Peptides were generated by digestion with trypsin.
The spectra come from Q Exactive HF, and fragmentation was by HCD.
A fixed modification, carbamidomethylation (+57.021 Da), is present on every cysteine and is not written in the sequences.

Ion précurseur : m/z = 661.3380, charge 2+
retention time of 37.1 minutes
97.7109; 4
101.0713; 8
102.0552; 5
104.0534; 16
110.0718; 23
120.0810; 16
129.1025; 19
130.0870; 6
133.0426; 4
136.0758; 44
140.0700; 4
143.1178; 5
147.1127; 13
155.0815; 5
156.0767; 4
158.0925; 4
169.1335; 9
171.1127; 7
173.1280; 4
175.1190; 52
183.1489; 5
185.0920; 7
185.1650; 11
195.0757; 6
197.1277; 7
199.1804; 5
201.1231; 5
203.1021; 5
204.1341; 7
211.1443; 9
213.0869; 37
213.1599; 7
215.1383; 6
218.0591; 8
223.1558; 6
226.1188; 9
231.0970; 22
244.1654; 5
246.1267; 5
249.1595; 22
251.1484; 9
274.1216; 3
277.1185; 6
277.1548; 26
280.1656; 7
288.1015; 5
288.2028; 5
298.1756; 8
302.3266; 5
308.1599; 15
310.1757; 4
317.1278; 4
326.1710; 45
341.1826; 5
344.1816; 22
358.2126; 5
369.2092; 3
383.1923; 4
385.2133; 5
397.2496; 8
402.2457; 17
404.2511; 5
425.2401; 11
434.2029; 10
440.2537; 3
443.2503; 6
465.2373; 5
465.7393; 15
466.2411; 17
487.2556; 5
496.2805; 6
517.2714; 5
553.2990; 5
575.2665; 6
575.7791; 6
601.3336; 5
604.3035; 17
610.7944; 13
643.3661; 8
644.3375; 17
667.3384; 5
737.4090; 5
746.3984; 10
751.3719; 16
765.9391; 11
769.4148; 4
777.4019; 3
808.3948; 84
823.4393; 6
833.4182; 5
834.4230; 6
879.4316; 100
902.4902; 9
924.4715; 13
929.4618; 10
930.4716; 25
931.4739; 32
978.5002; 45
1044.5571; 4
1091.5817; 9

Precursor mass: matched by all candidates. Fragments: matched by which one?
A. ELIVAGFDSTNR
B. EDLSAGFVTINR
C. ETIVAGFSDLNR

Answer: C
Ion types: b and y; matched: 2 for A, 2 for B and 12 for C.

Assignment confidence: firm
Annotation: y1 at 175.1190 | y3 at 402.2457 | y4 at 517.2714 | y5 at 604.3035 | y6 at 751.3719 | y7 at 808.3948 | y8 at 879.4316 | y9 at 978.5002 | y10 at 1091.5817 | b2 at 231.0970 | b3 at 344.1816 | b4 at 443.2503 | y1-17 at 158.0925 | b2-18 at 213.0869 | b3-18 at 326.1710 | b4-18 at 425.2401 | b5-18 at 496.2805 | b6-18 at 553.2990 | a1 at 102.0552 | a2 at 203.1021 | int(VA-28) at 143.1178 | int(VA) at 171.1127 | int(IV-28) at 185.1650 | int(TI-18) at 197.1277 | int(IV) at 213.1599 | int(TI) at 215.1383 | F immonium at 120.0810